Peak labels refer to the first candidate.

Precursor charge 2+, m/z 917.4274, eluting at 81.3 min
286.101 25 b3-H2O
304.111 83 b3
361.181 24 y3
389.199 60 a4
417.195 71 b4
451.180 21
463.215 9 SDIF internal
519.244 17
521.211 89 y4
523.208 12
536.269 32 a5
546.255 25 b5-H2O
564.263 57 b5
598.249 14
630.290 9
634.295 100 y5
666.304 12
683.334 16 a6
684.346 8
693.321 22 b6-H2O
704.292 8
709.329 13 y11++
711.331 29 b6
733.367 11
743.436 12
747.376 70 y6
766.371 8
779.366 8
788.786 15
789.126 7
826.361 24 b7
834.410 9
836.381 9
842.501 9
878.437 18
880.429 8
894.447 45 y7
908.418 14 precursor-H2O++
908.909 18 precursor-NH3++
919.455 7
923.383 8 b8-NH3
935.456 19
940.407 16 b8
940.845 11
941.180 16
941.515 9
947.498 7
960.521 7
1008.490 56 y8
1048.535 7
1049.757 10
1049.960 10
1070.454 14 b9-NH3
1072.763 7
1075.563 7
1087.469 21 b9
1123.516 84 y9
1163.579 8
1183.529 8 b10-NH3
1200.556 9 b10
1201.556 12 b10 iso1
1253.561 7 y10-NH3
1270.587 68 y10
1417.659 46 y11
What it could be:
1. TSDIFFDNFIIC[+57.0215]ADR [0.99]
Modified residues: carbamidomethylation on C12; Formula: C82H120N20O26S; Bond coverage: 10 of 14; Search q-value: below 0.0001; Protein: Calnexin (CANX, P27824); Location: 430-444; Observed mass: 1832.840 Da; Cleavage: one end was not made by the enzyme

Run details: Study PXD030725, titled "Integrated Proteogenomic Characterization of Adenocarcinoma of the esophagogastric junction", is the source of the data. The sample originates from Homo sapiens. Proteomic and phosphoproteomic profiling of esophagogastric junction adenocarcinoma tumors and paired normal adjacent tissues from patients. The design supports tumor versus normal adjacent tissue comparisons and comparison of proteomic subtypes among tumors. Experimental condition: material: esophagogastric junction tissue. The digestion used trypsin. Measurements were performed with autoflex as the instrument.